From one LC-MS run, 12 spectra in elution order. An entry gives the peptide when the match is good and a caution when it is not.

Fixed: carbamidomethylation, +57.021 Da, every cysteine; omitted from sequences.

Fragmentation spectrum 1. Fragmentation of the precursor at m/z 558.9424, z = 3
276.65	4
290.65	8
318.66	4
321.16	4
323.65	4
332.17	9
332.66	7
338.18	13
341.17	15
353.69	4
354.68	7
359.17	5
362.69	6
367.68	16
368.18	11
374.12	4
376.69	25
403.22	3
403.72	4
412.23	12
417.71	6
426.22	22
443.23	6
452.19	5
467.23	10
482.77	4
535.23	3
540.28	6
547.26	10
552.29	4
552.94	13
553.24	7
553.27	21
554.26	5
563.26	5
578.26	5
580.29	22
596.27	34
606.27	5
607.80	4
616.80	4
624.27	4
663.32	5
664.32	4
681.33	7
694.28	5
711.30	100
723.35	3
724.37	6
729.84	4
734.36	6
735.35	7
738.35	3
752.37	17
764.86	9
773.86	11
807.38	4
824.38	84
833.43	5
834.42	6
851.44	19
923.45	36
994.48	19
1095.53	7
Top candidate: [Glu->pyro-Glu]-ELNQQQKLDEEYR (doubtful)
Ions assigned: 321.16 b3-H2O, 338.18 y2, 374.12 internal-DEE, 417.71 b7-NH3²⁺, 426.22 b7²⁺, 467.23 b4, 482.77 b8²⁺, 540.28 b9²⁺, 552.94 prec-H2O³⁺, 553.27 prec-NH3³⁺, 578.26 b5-NH3, 596.27 y4, 711.30 y5, 723.35 b6, 824.38 y6, 833.43 b7-H2O, 834.42 b7-NH3, 851.44 b7

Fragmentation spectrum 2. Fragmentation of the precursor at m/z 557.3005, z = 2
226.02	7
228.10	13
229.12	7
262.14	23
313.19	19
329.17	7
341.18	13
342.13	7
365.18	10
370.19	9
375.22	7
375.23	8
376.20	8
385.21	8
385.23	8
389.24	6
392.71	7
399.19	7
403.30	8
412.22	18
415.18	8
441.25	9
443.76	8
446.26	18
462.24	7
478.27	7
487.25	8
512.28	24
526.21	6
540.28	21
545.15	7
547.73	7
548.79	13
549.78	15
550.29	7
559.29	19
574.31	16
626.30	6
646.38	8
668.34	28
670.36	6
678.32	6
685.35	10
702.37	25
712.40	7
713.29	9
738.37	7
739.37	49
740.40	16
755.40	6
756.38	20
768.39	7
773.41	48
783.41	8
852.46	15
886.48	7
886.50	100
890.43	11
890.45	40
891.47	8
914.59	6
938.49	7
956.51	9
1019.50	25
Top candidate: SAS[Dehydrated]IAQQAIDK (tentative); or S[Dehydrated]ASIAQQAIDK (doubtful)
The fragments leave the site open.
Ions assigned for the leading candidate: 228.10 b3, 229.12 internal-ID, 262.14 y2, 341.18 b4, 375.22 y3, 412.22 b5, 441.25 internal-IAQQ, 443.76 y8²⁺, 446.26 y4, 478.27 y9²⁺, 512.28 a6, 540.28 b6, 548.79 prec-NH3²⁺, 574.31 y5, 668.34 b7, 685.35 y6-NH3, 702.37 y6, 739.37 b8, 755.40 y7-H2O, 756.38 y7-NH3, 773.41 y7, 852.46 b9, 886.50 y8, 938.49 y9-NH3

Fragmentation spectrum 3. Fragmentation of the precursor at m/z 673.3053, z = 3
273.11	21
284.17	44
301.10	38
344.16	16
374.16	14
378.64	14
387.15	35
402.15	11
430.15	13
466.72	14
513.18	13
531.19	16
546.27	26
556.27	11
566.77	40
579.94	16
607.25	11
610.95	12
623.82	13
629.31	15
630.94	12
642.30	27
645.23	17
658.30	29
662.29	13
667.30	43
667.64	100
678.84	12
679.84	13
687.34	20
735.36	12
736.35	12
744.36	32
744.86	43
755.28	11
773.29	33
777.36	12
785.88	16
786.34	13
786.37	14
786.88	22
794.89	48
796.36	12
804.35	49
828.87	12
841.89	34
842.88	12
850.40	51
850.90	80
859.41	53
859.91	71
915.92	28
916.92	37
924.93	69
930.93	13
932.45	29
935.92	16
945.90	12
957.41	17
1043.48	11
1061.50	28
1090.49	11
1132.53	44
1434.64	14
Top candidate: none found

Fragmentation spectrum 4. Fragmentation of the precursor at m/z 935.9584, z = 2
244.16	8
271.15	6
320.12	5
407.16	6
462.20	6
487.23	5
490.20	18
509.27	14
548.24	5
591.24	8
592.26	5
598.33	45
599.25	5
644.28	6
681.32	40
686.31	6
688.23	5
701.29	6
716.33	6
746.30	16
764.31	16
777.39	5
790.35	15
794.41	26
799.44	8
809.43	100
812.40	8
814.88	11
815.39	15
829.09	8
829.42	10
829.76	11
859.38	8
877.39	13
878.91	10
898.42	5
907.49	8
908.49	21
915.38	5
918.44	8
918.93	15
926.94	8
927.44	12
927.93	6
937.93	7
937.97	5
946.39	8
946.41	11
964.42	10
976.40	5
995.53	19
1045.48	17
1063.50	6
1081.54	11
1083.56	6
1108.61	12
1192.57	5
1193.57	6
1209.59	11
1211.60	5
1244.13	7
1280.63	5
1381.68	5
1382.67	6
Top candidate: IQQN[Deamidated]NSNYLLGDNFTK with an M+1 precursor (tentative); or IQQNN[Deamidated]SNYLLGDNFTK with an M+1 precursor (doubtful)
Ions assigned for the leading candidate: 509.27 y4, 681.32 y6, 686.31 b6, 777.39 y7-NH3, 794.41 y7, 814.88 y14²⁺, 878.91 y15²⁺, 907.49 y8, 908.49 y8 M+1, 926.94 prec-NH3²⁺, 927.44 prec-NH3²⁺ M+1, 946.39 b8-NH3

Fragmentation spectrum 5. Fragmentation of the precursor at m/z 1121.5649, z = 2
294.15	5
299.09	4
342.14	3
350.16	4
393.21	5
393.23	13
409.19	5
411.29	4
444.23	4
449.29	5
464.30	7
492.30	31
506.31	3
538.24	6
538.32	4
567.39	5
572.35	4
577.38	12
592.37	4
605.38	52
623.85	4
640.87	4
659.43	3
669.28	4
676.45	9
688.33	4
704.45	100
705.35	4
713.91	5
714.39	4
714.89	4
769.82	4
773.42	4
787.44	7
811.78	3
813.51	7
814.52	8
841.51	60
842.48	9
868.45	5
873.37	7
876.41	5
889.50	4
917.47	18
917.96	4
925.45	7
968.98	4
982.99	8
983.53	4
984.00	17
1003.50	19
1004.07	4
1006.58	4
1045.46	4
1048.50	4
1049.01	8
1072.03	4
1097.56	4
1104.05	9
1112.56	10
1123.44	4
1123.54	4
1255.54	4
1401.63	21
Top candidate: VHGVVLVHPTGTTAGFMEMMK (leaning)
Ions assigned: 294.15 b3, 393.23 b4, 409.19 y3, 464.30 a5, 492.30 b5, 538.24 y4, 577.38 a6, 605.38 b6, 640.87 b13-H2O²⁺, 669.28 y5, 676.45 a7, 704.45 b7, 713.91 b15²⁺, 787.44 b16²⁺, 813.51 a8, 841.51 b8, 873.37 y7, 917.47 b18²⁺, 925.45 y17²⁺, 982.99 b19²⁺, 1003.50 y19²⁺, 1045.46 y9, 1048.50 b20²⁺, 1049.01 b20²⁺ M+1, 1072.03 y20²⁺, 1112.56 prec-H2O²⁺, 1401.63 y13

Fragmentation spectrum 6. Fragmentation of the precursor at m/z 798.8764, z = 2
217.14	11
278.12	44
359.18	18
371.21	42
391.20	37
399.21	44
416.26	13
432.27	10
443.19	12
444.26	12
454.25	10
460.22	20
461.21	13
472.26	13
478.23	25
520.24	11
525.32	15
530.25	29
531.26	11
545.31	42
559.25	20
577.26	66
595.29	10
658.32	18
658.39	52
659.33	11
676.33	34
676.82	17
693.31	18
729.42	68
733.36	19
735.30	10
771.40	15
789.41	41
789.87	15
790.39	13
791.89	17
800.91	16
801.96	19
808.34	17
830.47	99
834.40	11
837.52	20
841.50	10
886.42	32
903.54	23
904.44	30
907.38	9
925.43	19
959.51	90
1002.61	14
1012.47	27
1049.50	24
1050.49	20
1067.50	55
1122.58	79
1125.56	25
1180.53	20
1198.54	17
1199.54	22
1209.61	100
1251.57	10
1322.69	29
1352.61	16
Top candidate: MIT[Dehydrated]AMYDLVGETDR (tentative)
Ions assigned: 217.14 a2, 371.21 a4, 391.20 y3, 399.21 b4, 520.24 y4, 530.25 b5, 559.25 y5-H2O, 577.26 y5, 658.32 y6-H2O, 676.33 y6, 676.82 y12²⁺, 693.31 b6, 733.36 y13²⁺, 771.40 y7-H2O, 789.41 y7, 789.87 prec-H2O²⁺, 808.34 b7, 886.42 y8-H2O, 904.44 y8, 1049.50 y9-H2O, 1050.49 y9-NH3, 1067.50 y9, 1180.53 y10-H2O, 1198.54 y10, 1199.54 y10 M+1, 1251.57 y11-H2O, 1352.61 y12

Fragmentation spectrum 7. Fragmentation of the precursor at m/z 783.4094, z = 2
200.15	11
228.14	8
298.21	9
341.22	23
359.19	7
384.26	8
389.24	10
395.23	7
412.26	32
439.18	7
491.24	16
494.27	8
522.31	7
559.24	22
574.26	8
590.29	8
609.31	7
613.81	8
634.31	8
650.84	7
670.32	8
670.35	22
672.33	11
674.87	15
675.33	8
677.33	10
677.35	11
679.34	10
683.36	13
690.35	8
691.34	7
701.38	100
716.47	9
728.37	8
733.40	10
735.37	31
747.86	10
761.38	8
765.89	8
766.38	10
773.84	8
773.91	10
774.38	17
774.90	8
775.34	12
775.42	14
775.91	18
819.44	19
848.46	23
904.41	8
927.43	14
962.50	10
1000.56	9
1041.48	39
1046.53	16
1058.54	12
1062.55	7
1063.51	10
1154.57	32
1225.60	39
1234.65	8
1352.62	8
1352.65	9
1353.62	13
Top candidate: NLIAINQ[Ammonia-loss]DPLGAMGR (tentative); or NLIAIN[Ammonia-loss]QDPLGAMGR (doubtful)
The fragments leave the site open.
Ions assigned for the leading candidate: 298.21 internal-LIA, 341.22 b3, 384.26 a4, 395.23 b4-NH3, 412.26 b4, 491.24 y5, 701.38 y7, 733.40 b7-NH3, 774.90 prec-NH3²⁺, 927.43 y9, 962.50 b9, 1041.48 y10, 1154.57 y11, 1225.60 y12

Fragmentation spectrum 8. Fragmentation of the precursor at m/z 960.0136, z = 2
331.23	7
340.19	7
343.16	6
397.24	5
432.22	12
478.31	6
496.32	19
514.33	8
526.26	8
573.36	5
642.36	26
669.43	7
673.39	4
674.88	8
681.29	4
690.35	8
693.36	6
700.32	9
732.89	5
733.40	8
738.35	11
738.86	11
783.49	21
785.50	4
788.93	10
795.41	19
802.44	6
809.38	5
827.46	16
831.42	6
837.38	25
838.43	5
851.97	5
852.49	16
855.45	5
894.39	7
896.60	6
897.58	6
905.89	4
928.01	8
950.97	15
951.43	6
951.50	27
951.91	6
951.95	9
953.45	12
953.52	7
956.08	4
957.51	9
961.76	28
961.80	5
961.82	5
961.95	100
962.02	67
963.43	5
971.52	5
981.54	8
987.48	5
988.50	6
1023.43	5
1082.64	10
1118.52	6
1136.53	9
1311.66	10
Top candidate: unassigned

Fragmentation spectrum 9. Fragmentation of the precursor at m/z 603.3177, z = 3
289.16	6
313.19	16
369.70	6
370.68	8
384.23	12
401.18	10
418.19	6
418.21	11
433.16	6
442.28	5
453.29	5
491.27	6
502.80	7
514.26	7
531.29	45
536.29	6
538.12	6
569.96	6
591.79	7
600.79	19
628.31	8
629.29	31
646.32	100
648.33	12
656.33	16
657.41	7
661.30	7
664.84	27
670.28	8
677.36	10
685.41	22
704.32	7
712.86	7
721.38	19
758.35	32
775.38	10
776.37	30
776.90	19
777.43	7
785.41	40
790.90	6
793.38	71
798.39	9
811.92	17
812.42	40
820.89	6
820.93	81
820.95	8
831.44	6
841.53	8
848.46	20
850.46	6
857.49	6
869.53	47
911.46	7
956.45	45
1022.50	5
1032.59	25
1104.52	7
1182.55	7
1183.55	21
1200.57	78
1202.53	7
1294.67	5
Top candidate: unidentified

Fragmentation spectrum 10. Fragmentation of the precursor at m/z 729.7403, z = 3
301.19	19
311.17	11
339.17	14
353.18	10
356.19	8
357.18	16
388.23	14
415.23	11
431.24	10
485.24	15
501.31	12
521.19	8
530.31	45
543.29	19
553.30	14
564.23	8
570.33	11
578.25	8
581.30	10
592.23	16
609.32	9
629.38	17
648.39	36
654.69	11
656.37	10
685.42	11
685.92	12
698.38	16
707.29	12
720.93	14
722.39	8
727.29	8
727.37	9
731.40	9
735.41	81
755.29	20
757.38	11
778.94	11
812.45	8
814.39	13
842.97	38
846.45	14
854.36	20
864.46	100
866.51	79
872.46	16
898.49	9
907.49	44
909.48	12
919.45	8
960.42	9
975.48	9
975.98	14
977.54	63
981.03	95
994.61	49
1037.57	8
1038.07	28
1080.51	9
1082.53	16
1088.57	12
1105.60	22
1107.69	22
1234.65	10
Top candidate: LLFEEDAYVIKPLIQNPGK (confident)
Mods: none
Cleavage: one end was not made by the enzyme
Order not fixed by the main ion series: E5-D6, Y8-V9, P12-L13, P17-K19
Ions assigned: 301.19 y3, 356.19 internal-IQN, 415.23 y4, 521.19 internal-FEED, 543.29 y5, 656.37 y6, 685.42 y12²⁺, 685.92 y12²⁺ M+1, 720.93 y13²⁺, 842.97 y15²⁺, 866.51 y8, 898.49 y16-H2O²⁺, 907.49 y16²⁺, 981.03 y17²⁺, 994.61 y9, 1037.57 y18²⁺, 1107.69 y10

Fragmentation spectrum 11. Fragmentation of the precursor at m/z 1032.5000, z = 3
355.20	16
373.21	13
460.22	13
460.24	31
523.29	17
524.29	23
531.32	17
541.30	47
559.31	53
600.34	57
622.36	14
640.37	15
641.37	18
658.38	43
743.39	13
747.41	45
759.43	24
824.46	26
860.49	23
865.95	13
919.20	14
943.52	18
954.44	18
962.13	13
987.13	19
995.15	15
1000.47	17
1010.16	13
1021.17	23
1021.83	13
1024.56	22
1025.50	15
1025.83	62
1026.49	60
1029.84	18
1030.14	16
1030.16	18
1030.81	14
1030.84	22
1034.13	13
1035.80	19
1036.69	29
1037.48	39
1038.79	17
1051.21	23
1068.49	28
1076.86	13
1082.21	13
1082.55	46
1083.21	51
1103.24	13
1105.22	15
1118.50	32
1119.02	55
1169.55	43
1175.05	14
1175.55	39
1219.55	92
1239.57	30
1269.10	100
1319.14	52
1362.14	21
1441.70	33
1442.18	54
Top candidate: no reliable match

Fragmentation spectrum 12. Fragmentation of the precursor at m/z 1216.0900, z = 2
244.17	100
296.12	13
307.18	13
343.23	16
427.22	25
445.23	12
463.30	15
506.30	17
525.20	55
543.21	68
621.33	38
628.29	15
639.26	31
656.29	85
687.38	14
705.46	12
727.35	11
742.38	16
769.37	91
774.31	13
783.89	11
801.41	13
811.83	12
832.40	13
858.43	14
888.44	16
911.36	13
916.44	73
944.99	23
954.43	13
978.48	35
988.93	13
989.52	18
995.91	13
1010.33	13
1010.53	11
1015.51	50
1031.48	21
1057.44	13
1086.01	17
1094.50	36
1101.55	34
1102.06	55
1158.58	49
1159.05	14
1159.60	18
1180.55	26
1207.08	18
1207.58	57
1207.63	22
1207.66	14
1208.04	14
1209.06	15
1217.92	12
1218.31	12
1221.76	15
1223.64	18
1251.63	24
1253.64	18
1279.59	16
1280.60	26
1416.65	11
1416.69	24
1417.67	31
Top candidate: no peptide assigned

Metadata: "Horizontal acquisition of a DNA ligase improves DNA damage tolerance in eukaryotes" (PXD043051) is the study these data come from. Species: Adineta vaga. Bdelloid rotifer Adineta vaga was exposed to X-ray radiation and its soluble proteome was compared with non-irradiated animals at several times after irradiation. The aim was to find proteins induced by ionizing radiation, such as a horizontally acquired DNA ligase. The sample: material: whole animal soluble protein extract. Enzyme used for proteolysis: trypsin. Acquired on timsTOF Pro.